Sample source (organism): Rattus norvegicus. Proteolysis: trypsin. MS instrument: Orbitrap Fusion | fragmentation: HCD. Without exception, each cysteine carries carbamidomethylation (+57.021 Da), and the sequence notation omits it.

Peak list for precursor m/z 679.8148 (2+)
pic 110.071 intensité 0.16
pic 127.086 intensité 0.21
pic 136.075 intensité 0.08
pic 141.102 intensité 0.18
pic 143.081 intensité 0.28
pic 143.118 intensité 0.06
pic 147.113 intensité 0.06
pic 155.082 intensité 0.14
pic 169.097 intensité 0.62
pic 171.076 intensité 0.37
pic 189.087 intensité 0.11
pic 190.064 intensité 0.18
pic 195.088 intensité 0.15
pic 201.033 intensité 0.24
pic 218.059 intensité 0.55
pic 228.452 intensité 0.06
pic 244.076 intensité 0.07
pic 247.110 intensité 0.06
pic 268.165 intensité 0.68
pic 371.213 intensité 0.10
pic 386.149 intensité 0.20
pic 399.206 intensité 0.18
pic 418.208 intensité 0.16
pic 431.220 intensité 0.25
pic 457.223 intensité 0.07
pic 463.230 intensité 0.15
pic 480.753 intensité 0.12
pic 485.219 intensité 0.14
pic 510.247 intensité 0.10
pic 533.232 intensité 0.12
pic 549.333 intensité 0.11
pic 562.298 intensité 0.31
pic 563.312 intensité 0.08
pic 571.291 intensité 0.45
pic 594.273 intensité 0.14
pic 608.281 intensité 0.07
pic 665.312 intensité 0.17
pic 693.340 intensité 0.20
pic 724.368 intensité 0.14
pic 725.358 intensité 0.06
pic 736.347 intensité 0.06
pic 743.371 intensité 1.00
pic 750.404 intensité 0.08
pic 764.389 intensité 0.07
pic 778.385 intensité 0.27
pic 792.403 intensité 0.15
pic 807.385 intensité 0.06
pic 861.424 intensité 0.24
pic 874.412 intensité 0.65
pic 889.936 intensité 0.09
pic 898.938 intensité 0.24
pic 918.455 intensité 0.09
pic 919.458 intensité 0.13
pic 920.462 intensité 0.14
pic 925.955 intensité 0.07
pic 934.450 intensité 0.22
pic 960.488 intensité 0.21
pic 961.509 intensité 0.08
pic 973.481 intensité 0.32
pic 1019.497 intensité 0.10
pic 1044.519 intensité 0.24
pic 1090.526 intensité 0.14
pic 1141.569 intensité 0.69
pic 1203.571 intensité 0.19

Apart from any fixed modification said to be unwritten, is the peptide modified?
No modification to report.

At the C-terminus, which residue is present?
Tyrosine, i.e. Y.

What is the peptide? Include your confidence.
GCPAVMPIDHVY
Match probability: 99%

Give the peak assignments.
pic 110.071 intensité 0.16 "imm(H)"
pic 127.086 intensité 0.21 "?"
pic 136.075 intensité 0.08 "imm(Y)"
pic 141.102 intensité 0.18 "?"
pic 143.081 intensité 0.28 "?"
pic 143.118 intensité 0.06 "?"
pic 147.113 intensité 0.06 "?"
pic 155.082 intensité 0.14 "?"
pic 169.097 intensité 0.62 "?"
pic 171.076 intensité 0.37 "?"
pic 189.087 intensité 0.11 "?"
pic 190.064 intensité 0.18 "a2"
pic 195.088 intensité 0.15 "?"
pic 201.033 intensité 0.24 "?"
pic 218.059 intensité 0.55 "b2"
pic 228.452 intensité 0.06 "?"
pic 244.076 intensité 0.07 "?"
pic 247.110 intensité 0.06 "?"
pic 268.165 intensité 0.68 "PAV internal"
pic 371.213 intensité 0.10 "?"
pic 386.149 intensité 0.20 "b4"
pic 399.206 intensité 0.18 "PAVM internal"
pic 418.208 intensité 0.16 "y3"
pic 431.220 intensité 0.25 "?"
pic 457.223 intensité 0.07 "a5"
pic 463.230 intensité 0.15 "PIDH internal"
pic 480.753 intensité 0.12 "?"
pic 485.219 intensité 0.14 "b5"
pic 510.247 intensité 0.10 "?"
pic 533.232 intensité 0.12 "y4"
pic 549.333 intensité 0.11 "?"
pic 562.298 intensité 0.31 "PIDHV internal"
pic 563.312 intensité 0.08 "?"
pic 571.291 intensité 0.45 "y10++"
pic 594.273 intensité 0.14 "?"
pic 608.281 intensité 0.07 "?"
pic 665.312 intensité 0.17 "?"
pic 693.340 intensité 0.20 "?"
pic 724.368 intensité 0.14 "?"
pic 725.358 intensité 0.06 "y6-H2O"
pic 736.347 intensité 0.06 "?"
pic 743.371 intensité 1.00 "y6"
pic 750.404 intensité 0.08 "?"
pic 764.389 intensité 0.07 "?"
pic 778.385 intensité 0.27 "?"
pic 792.403 intensité 0.15 "?"
pic 807.385 intensité 0.06 "?"
pic 861.424 intensité 0.24 "?"
pic 874.412 intensité 0.65 "y7"
pic 889.936 intensité 0.09 "?"
pic 898.938 intensité 0.24 "?"
pic 918.455 intensité 0.09 "?"
pic 919.458 intensité 0.13 "?"
pic 920.462 intensité 0.14 "?"
pic 925.955 intensité 0.07 "?"
pic 934.450 intensité 0.22 "?"
pic 960.488 intensité 0.21 "?"
pic 961.509 intensité 0.08 "?"
pic 973.481 intensité 0.32 "y8"
pic 1019.497 intensité 0.10 "?"
pic 1044.519 intensité 0.24 "y9"
pic 1090.526 intensité 0.14 "?"
pic 1141.569 intensité 0.69 "y10"
pic 1203.571 intensité 0.19 "?"

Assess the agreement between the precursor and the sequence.
The calculated m/z equals 679.8152; accordingly, the error equals -0.6 ppm.